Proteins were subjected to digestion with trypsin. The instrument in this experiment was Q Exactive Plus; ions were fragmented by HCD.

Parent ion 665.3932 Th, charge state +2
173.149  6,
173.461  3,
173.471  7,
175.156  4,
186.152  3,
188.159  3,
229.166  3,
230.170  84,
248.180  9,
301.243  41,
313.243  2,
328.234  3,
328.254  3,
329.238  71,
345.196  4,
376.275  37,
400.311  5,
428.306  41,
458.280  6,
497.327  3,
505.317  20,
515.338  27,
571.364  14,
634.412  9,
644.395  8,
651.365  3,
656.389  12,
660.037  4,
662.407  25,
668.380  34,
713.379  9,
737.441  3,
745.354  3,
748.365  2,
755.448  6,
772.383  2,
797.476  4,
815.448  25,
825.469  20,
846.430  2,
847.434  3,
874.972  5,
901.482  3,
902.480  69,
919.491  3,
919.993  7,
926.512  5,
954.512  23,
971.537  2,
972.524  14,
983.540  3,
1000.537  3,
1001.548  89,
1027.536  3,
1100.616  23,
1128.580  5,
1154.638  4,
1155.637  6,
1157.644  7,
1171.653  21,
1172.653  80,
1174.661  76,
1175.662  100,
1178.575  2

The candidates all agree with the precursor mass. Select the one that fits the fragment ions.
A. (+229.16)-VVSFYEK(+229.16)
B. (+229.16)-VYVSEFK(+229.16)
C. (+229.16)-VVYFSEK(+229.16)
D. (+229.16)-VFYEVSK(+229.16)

A - (+229.16)-VVSFYEK(+229.16).

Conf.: 99%
Explained peaks: [(230.170, "whole tag"), (301.243, "a1"), (329.238, "b1"), (376.275, "y1"), (400.311, "a2"), (428.306, "b2"), (497.327, "b3-18"), (505.317, "y2"), (515.338, "b3"), (634.412, "a4"), (644.395, "b4-18"), (656.389, "p-18^2"), (662.407, "b4"), (668.380, "y3"), (797.476, "a5"), (815.448, "y4"), (825.469, "b5"), (902.480, "y5"), (926.512, "a6"), (954.512, "b6"), (983.540, "y6-18"), (1001.548, "y6")]